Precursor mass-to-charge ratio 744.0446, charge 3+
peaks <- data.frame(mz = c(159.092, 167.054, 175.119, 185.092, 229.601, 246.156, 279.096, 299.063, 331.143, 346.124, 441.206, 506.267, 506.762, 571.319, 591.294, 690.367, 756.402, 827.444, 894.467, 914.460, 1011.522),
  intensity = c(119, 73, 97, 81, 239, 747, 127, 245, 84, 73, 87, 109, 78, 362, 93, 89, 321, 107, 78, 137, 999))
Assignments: 175.119 y_1, 185.092 int(PS), 246.156 y_2, 331.143 b_3, 346.124 int(TED), 506.267 y_10++, 571.319 y_5, 591.294 b_5, 690.367 b_6, 756.402 y_7, 827.444 y_8, 914.460 y_9, 1011.522 y_10
Match: LGC(cam)FLVTEDALPSAGQPLDAR (confidence 0.99)
Mods: carbamidomethylation on C3
Chemical formula: C97H156N26O32S
Share of listed intensity explained: 76%
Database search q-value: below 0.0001

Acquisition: The biological material was derived from Caenorhabditis elegans. Conditions of this sample: material: whole animals, neuronal proteins labelled by TurboID; genotype: pan-neuronal pkc-1(A160E) gain of function; pan-neuronal TurboID; time: young adult; extract: streptavidin-enriched proteins, total peptides. Cleavage enzyme: trypsin. The instrument was Q Exactive HF, and the fragmentation method was HCD.